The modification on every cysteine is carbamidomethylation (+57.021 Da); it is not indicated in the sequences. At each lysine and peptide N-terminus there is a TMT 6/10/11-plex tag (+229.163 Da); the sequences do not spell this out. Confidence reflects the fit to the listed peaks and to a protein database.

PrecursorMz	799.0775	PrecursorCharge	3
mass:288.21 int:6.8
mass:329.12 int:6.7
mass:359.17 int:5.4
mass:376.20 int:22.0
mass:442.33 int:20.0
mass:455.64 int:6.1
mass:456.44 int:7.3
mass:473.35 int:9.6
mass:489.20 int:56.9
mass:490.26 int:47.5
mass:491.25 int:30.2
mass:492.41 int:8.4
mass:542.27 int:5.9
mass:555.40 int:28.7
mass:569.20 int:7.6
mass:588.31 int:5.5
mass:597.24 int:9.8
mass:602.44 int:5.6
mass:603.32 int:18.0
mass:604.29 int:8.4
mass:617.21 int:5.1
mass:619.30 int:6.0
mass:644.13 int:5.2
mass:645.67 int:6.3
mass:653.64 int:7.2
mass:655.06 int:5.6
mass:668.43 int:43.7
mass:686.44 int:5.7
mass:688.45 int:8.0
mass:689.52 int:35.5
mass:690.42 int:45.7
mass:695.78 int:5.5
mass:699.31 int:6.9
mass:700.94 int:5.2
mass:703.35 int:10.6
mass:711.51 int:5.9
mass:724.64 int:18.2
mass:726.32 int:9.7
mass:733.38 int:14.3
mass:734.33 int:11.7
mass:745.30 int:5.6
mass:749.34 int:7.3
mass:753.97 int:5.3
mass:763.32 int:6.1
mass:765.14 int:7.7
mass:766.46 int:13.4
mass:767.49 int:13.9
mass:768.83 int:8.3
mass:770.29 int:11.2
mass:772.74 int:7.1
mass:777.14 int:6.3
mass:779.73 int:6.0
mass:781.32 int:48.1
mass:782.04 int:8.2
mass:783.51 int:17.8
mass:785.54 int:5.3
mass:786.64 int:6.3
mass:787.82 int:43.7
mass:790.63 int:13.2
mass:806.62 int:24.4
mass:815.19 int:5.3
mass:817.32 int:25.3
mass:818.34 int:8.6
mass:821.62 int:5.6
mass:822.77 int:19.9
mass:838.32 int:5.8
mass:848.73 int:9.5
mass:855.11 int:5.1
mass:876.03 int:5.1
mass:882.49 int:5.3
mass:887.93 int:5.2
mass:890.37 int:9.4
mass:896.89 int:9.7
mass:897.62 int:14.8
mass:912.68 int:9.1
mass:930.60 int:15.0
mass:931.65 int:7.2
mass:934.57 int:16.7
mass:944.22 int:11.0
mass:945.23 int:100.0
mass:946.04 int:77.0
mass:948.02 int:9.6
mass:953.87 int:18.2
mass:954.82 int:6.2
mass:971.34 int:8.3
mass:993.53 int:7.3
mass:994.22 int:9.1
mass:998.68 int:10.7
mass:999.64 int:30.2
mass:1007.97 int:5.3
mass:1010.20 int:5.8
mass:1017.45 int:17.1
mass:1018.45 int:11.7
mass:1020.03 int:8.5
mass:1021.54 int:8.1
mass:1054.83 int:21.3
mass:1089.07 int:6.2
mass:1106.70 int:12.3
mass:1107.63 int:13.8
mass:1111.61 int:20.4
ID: LWDWYLSNASIEAEEALR 90%
Modifications: only the fixed ones | Elemental formula: C107[13C]4H164N25[15N]O33 | Theoretical neutral mass: 2394.2059 Da | Bonds covered: 10 of 17 | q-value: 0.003 | Taxon: Paratrimastix pyriformis | Observed mass: 2394.211 Da | Order not shown by the fragments: L1-W4, S7-A9, L17-R18
Annotation: 288.21 -> y2 +LR | 359.17 -> y3 +A | 617.21 -> y5 +EE | 688.45 -> y6 +A | 817.32 -> y7 +E | 930.60 -> y8 +I | 1017.45 -> y9 +S | 783.51 -> y14²⁺ | 993.53 -> b5 | 1106.70 -> b6 +L | 733.38 -> b10²⁺ | 1054.83 -> b16²⁺ | 818.34 -> y7 iso1 | 931.65 -> y8 iso1 | 1018.45 -> y9 iso1

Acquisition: The analysed material came from Paratrimastix pyriformis. Sample details: material: cells; tmt channels: differential centrifugation subcellular fractions (LOPIT). enzyme=trypsin. The peptide ions were fragmented by CID; the mass spectrometer was Orbitrap Fusion. The fragment scans are low resolution (about ±0.5 m/z).